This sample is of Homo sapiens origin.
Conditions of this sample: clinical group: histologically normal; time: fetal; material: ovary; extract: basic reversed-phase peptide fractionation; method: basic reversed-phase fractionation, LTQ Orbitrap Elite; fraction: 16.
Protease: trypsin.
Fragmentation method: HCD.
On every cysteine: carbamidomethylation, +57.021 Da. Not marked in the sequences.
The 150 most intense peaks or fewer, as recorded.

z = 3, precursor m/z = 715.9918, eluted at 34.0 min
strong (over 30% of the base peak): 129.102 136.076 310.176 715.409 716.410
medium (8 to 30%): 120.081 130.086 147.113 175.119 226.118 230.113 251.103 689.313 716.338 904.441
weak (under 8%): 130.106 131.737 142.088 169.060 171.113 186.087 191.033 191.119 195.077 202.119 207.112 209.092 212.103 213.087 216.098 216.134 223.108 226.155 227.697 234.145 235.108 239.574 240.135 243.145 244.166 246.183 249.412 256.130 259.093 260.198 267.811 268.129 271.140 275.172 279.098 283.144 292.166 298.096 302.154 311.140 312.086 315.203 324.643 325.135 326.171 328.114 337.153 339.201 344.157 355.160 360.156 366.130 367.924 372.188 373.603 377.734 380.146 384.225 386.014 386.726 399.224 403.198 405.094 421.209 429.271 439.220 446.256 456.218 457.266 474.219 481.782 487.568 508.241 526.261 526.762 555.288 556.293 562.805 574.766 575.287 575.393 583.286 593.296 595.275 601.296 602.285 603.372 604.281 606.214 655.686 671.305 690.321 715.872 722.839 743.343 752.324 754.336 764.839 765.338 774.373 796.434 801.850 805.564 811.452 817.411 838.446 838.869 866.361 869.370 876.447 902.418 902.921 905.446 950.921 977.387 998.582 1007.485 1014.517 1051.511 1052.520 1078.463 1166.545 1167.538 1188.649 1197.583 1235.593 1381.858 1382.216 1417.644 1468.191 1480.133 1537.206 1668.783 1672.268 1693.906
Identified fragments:
ion	m/z
imm. F	120.081
y1-H2O	129.102
y1-NH3	130.086
y1-H2O iso1	130.106
imm. Y	136.076
y1	147.113
a2	202.119
int(FS-CO)	207.112
b2-H2O	212.103
b2-NH3	213.087
int(SK)	216.134
int(SY-CO)	223.108
b2	230.113
int(FS)	235.108
int(NK)	243.145
int(SY)	251.103
int(EE)	259.093
int(YD)	279.098
y2-H2O	292.166
y2	310.176
b3	344.157
int(SYD)	366.130
int(NKE)	372.188
int(ESY)	380.146
y3-H2O	421.209
y3	439.220
int(KEES)	474.219
int(KSYE)	508.241
y8^2	526.261
y8^2 iso1	526.762
y9-H2O^2	574.766
b5-H2O	583.286
b5	601.296
y4	602.285
y5-H2O	671.305
y5	689.313
y5 iso1	690.321
y6	817.411
y7	904.441
y7 iso1	905.446
y8	1051.511
y8 iso1	1052.520
y9	1166.545
y9 iso1	1167.538
Putative IDs:
1. TQNKEESYDFSKSYEYK	0.99
Elemental formula: C95H136N22O35
Theoretical neutral mass: 2144.9538 Da
Source protein: Tight junction protein 2 (TJP2, Q9UDY2)
Location: 1000-1016
Protein's organism: Homo sapiens
Precursor neutral mass: 2144.954 Da
Order not shown by the fragments: T1-Q2, K4-E5, E6-Y8